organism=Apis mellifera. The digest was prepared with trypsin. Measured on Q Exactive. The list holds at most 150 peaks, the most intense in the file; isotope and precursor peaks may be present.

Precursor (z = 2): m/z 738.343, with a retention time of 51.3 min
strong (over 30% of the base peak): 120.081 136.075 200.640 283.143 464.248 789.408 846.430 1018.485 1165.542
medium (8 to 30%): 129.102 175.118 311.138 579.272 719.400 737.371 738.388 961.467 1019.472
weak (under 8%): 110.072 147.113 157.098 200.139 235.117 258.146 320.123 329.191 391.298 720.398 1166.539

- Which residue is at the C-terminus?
  Arginine, written R.

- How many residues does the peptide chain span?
  13 residues long.

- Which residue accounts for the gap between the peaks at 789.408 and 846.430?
  Peak-to-peak difference 57.022; matches glycine (G), residue mass 57.021.

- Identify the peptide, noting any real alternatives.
  FYFGDGPIDTSTR
Posterior probability: 0.99

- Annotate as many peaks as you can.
  120.081 imm F, 136.075 imm Y, 175.118 y1+, 283.143 a2+, 311.138 b2+, 320.123 internal FGD, 464.248 y4+, 579.272 y5+, 789.408 y7+, 846.430 y8+, 961.467 y9+, 1018.485 y10+, 1165.542 y11+, 1166.539 y11+ 13C

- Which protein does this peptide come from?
  Carboxylic ester hydrolase (408395, A0A7M7TEU3), residues 401 to 413.